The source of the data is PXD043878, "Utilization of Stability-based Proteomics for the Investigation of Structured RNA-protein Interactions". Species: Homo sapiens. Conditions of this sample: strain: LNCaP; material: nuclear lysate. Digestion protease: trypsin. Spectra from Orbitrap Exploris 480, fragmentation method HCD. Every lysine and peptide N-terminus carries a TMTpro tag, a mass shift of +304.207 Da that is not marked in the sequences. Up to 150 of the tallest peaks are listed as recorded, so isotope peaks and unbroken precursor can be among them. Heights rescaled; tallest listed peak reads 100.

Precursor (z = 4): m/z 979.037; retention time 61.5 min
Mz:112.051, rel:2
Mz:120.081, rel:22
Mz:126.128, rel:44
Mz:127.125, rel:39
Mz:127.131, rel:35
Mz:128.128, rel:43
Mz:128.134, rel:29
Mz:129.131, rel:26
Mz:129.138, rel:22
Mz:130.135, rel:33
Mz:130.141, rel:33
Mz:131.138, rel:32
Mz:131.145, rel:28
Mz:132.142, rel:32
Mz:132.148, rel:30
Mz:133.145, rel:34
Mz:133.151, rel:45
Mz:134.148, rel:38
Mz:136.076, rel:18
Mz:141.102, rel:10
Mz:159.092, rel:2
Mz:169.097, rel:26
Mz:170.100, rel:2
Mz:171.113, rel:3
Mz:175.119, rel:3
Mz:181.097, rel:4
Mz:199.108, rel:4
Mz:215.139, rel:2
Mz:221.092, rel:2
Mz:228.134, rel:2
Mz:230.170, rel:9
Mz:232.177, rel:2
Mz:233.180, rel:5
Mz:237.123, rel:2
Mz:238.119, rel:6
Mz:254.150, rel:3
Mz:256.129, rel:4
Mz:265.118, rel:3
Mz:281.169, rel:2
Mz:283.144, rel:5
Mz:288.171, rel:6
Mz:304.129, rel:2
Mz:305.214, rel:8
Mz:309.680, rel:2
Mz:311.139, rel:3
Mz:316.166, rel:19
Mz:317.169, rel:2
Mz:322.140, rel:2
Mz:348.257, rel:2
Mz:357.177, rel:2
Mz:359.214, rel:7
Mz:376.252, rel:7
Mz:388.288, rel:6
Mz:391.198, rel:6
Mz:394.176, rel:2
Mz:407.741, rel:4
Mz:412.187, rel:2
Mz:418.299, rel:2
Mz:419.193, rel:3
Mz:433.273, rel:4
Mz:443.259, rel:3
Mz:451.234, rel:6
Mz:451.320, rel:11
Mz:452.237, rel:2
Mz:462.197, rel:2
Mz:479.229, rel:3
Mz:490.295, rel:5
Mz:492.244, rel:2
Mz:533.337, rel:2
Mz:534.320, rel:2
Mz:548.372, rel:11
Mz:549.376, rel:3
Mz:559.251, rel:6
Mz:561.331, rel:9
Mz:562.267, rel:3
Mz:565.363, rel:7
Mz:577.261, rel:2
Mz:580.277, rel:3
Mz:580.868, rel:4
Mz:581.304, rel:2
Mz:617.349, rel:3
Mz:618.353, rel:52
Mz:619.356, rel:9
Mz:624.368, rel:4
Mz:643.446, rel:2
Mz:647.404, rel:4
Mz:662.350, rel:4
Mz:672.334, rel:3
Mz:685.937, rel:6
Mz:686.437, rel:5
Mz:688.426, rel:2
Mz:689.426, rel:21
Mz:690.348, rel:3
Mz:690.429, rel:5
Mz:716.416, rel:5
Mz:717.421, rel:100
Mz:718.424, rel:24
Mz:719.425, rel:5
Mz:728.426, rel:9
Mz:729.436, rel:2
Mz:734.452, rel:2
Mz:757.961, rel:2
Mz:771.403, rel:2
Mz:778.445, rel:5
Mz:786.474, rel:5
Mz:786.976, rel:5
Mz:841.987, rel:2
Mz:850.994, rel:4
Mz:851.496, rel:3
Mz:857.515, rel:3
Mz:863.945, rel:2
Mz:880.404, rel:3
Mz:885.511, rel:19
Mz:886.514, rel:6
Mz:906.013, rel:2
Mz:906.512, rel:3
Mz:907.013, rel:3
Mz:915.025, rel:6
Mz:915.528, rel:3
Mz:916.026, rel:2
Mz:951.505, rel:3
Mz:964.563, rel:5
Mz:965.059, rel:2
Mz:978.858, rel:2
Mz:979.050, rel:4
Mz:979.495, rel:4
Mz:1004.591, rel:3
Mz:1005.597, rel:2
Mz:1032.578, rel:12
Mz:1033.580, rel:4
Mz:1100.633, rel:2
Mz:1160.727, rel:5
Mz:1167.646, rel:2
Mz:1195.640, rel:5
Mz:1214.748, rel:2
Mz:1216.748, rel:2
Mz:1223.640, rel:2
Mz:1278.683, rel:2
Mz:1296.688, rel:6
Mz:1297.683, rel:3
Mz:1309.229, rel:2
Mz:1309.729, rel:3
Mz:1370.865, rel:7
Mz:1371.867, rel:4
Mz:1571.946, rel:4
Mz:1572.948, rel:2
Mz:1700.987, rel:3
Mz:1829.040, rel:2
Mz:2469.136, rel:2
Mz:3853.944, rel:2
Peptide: AGGAGVPAFYTPTGYGTLVQEGGSPIKYNK
Posterior probability: 99%
Chemical formula: C161[13C]21H281N37[15N]6O51; Backbone bonds with an ion: 20 of 29; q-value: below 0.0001; Source protein: Succinyl-CoA:3-ketoacid coenzyme A transferase 1, mitochondrial (OXCT1, P55809); Species: Homo sapiens; Precursor neutral mass: 3912.119 Da; Stretches of unproven order: P7-A8, P12-L18, G23-S24, P25-I26
Identified fragments: 120.081 immonium F, 126.128 tag reporter, 127.125 tag reporter, 127.131 tag reporter, 128.128 tag reporter, 128.134 tag reporter, 129.131 tag reporter, 129.138 tag reporter, 130.135 tag reporter, 130.141 tag reporter, 131.138 tag reporter, 131.145 tag reporter, 132.142 tag reporter, 132.148 tag reporter, 133.145 tag reporter, 133.151 tag reporter, 134.148 tag reporter, 136.076 immonium Y, 141.102 int PA-28, 169.097 int PA, 170.100 int PA 13C, 171.113 int TP-28, 181.097 int TP-18, 199.108 int TP, 215.139 int TL, 221.092 int GY, 228.134 int VQ, 237.123 int YT-28, 238.119 int PTG-18, 254.150 int GVP, 256.129 int PTG, 265.118 int YT, 283.144 int FY-28, 304.129 int TGY-18, 305.214 tag ion, 311.139 int FY, 316.166 int PAF, 317.169 int PAF 13C, 322.140 int TGY, 348.257 a1, 357.177 int VQE, 376.252 b1, 394.176 int FYT-18, 412.187 int FYT, 419.193 int PTGY, 433.273 b2, 451.320 y1, 479.229 int PAFY, 490.295 b3, 533.337 a4, 561.331 b4, 565.363 y2, 577.261 int PTGYGT, 580.277 int PAFYT, 580.868 y4^2, 618.353 b5, 619.356 b5 13C, 643.446 int PIK, 685.937 y6^2, 686.437 y6^2 13C, 689.426 a6, 690.429 a6 13C, 717.421 b6, 718.424 b6 13C, 719.425 b6 13C2, 728.426 y3, 729.436 y3 13C, 757.961 y8^2, 786.474 y9^2, 786.976 y9^2 13C, 841.987 y10-18^2, 850.994 y10^2, 851.496 y10^2 13C, 857.515 a8, 885.511 b8, 886.514 b8 13C, 906.013 y11-18^2, 906.512 y11-17^2, 907.013 y11-17^2 13C, 915.025 y11^2, 915.528 y11^2 13C, 916.026 y11^2 13C2, 964.563 y12^2, 965.059 y12^2 13C, 1004.591 a9, 1005.597 a9 13C, 1032.578 b9, 1033.580 b9 13C, 1160.727 y4, 1167.646 a10, 1195.640 b10, 1278.683 b11-18, 1296.688 b11, 1297.683 b11 13C, 1309.229 y19^2, 1309.729 y19^2 13C, 1370.865 y6, 1371.867 y6 13C, 1571.946 y9, 1572.948 y9 13C, 1700.987 y10, 1829.040 y11